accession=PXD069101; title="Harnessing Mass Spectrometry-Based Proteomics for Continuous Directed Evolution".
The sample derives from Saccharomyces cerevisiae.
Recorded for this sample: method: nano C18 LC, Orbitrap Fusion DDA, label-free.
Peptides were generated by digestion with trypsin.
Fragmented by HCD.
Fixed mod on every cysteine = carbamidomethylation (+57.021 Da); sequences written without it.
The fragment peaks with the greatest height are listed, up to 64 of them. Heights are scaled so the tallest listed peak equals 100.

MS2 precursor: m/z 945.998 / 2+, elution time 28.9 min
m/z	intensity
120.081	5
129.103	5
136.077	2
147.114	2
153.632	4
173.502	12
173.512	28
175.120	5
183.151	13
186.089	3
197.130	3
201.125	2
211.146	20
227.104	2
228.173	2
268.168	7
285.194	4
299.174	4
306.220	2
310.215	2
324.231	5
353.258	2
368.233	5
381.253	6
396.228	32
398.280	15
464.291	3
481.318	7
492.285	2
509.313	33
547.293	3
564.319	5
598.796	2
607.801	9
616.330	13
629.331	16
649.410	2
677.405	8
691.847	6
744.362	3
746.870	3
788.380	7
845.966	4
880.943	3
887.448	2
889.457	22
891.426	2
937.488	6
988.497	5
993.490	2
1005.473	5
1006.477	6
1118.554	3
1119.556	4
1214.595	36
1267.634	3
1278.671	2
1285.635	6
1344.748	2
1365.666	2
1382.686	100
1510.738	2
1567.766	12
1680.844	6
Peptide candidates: {"IPLGQPAPETVGDFFFR": "confident, 99%"}
Monoisotopic mass: 1889.9676 Da | Backbone bonds with an ion: 12 of 16 | Source protein: Protein translocation protein SEC63 (SEC63, P14906) | Protein's organism: Saccharomyces cerevisiae | Observed mass: 1889.981 Da | Stretches of unproven order: P8-E9, G12-D13
Explained peaks: F immonium (120.08), y1 (175.12), a2 (183.15), int. GQ (186.09), int. TV (201.13), b2 (211.15), int. PE (227.10), int. PLG (268.17), int. LGQ (299.17), b3-H2O (306.22), b3 (324.23), a4 (353.26), b4 (381.25), int. PLGQ (396.23), a5 (481.32), b5-NH3 (492.29), b5 (509.31), int. PLGQPA (564.32), y10-H2O++ (598.80), y10++ (607.80), y4 (616.33), a7 (649.41), b7 (677.41), y12++ (691.85), y13-H2O++ (746.87), y6 (788.38), y16-NH3++ (880.94), y7 (887.45), y16++ (889.46), precursor-NH3++ (937.49), y8 (988.50), y10 (1214.60), y11 (1285.64), y12-NH3 (1365.67), y12 (1382.69), y13 (1510.74), y14 (1567.77), y15 (1680.84)
Probable co-eluting peptide: KVPVLPM[Oxidation]VAGGSGLDEFINFDPEVER (3+), giving b2 (228.17), y5 (629.33), y6 (744.36), y7 (891.43), y8 (1005.47), y9 (1118.55)